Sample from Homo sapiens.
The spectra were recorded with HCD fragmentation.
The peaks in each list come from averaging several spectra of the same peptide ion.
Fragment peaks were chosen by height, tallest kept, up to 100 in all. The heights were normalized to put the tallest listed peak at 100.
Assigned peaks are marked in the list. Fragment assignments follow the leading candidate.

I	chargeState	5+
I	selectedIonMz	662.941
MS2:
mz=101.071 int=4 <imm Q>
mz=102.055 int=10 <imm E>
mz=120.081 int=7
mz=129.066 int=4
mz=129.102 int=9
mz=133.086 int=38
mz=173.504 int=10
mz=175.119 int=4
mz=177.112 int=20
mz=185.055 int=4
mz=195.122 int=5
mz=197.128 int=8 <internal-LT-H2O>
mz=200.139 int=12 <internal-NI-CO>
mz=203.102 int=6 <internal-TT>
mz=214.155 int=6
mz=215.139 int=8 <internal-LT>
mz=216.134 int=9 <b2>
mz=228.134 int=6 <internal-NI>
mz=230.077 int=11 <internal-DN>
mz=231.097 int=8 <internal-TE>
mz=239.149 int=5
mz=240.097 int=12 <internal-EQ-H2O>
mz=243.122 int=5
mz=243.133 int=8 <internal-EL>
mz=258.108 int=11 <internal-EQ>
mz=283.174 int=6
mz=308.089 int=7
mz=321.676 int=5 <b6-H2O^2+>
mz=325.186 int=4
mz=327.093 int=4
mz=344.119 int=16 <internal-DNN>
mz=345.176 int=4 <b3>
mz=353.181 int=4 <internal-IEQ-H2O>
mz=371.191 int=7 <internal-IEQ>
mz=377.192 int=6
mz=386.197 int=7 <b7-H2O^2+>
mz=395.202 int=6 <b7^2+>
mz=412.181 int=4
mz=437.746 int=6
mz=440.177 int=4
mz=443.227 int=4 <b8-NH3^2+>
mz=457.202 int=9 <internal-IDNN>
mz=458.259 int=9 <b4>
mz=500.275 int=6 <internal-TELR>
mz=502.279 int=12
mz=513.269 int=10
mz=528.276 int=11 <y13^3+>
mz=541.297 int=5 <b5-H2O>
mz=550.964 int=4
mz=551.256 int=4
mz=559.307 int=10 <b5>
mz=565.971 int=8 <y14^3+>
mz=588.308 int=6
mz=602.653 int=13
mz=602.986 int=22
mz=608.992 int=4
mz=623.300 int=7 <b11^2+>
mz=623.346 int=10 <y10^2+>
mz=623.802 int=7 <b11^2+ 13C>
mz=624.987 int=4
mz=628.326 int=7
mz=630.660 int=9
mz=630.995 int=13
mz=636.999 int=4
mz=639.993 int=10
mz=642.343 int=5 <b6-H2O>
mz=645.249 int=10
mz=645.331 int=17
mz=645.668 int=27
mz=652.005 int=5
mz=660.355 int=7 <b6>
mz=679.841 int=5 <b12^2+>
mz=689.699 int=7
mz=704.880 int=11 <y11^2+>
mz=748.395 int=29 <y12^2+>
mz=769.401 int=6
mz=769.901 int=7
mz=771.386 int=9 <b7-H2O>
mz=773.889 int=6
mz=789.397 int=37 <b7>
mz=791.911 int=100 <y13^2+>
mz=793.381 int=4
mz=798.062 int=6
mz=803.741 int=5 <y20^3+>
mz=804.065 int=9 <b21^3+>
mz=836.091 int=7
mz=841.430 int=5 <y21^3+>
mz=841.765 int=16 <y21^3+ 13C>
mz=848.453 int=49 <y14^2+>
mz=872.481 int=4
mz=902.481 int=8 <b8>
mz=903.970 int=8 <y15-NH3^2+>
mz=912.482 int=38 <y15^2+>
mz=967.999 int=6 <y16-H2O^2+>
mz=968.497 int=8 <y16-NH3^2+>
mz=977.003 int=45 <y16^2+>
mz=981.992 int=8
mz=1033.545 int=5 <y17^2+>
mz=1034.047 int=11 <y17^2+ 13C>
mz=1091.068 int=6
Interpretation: SKELTTEIDNNIEQISSYKSEITELRRN
Match probability: 99%
Alternatives: none close
Modifications: none
Formula: C139H232N40O53
Calculated monoisotopic mass: 3309.6688 Da
Species: Homo sapiens
Residues whose order the peaks leave open: S1-K2, D9-N11, K19-E21, I22-N28